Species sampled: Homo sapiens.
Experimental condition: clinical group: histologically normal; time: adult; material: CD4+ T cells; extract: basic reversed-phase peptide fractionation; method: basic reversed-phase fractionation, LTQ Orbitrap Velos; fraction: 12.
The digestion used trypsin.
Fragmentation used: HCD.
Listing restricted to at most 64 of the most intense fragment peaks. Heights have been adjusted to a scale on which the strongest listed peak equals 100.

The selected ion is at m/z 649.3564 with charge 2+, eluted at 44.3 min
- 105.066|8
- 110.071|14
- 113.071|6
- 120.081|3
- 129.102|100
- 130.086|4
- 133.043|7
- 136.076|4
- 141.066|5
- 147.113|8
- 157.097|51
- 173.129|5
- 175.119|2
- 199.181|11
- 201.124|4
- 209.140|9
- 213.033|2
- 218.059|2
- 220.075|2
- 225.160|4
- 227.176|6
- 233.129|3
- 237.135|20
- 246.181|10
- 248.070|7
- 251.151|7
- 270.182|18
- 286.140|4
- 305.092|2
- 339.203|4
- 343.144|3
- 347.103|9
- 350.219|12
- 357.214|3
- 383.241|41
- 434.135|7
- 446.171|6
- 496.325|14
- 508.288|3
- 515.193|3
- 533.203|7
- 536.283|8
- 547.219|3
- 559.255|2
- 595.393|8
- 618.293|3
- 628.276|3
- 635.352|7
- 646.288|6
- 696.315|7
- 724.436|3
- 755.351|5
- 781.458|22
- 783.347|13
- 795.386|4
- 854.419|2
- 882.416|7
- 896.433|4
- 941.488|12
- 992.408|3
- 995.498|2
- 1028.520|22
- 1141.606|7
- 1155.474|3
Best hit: (+43.01)-ILSC(+57.02)GEVIHVK
Assignment confidence: almost certain
Other possibilities: none in contention
Mods: carbamylation on the N-terminus and carbamidomethylation on C4
Calculated monoisotopic mass: 1296.6860 Da
Explained intensity: 74%
Protein match: Inorganic pyrophosphatase 2, mitochondrial (PPA2, Q9H2U2)
Location: 177-187
Organism: Homo sapiens
Order taken from the database: none
Assignments: H immonium = 110.071, a1 = 129.102, y1-NH3 = 130.086, C(cam) immonium = 133.043, y1 = 147.113, b1 = 157.097, internal LS-CO = 173.129, internal LS = 201.124, internal HV-CO = 209.140, internal C(+57.02)G = 218.059, internal SC(+57.02)-CO = 220.075, internal HV = 237.135, y2 = 246.181, internal SC(+57.02) = 248.070, internal IH = 251.151, b2 = 270.182, internal GEV = 286.140, internal SC(+57.02)G = 305.092, b3-H2O = 339.203, internal C(+57.02)GE = 347.103, internal VIH = 350.219, b3 = 357.214, y3 = 383.241, internal SC(+57.02)GE = 434.135, internal C(+57.02)GEV = 446.171, y4 = 496.325, y5 = 595.393, y6 = 724.436, y7 = 781.458, y8 = 941.488, y9 = 1028.520, y10 = 1141.606